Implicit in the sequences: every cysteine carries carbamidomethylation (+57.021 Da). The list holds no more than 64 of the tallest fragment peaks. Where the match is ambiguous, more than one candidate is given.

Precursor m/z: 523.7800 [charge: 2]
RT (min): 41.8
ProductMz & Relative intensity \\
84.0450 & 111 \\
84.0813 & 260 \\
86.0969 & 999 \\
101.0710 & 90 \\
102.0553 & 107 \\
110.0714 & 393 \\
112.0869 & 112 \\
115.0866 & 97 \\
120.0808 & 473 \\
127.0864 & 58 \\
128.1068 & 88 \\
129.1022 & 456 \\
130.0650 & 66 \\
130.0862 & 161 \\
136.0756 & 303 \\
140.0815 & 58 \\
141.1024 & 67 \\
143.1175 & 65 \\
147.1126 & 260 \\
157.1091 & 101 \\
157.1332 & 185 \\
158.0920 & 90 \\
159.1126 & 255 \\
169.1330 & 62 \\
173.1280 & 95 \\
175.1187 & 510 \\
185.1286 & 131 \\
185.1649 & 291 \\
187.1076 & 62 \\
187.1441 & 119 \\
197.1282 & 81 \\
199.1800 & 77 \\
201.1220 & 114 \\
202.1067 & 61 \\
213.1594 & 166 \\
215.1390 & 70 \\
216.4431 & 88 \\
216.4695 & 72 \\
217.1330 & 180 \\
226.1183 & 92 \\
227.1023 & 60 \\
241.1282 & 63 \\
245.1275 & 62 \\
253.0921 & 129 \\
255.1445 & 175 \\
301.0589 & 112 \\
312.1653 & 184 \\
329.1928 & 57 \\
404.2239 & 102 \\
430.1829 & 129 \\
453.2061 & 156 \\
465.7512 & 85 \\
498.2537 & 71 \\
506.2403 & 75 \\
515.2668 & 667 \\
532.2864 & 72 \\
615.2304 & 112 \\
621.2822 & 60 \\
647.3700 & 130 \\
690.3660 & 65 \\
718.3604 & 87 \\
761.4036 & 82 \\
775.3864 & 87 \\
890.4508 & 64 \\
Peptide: REFVWGPR
Est. probability: 99%
Mods: none
Formula: C49H71N15O11
Monoisotopic mass: 1045.5457 Da
Error: -0.3 ppm
Species: Mus musculus
Precursor neutral mass: 1045.545 Da
Matched peaks: 84.0450 = immonium E-18 | 102.0553 = immonium E | 112.0869 = immonium R-17 | 120.0808 = immonium F | 157.1091 = y1-18 | 158.0920 = y1-17 | 175.1187 = y1 | 255.1445 = y2-17 | 312.1653 = y3-17 | 329.1928 = y3 | 515.2668 = y4 | 532.2864 = b4 | 690.3660 = a5 | 718.3604 = b5 | 761.4036 = y6 | 775.3864 = b6 | 890.4508 = y7

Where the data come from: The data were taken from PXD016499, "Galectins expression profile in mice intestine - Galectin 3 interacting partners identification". Sample organism: Mus musculus. The sample: strain: C57BL/6; material: jejunum enterocytes. Digestion enzyme: trypsin. MS2 fragmentation method: HCD.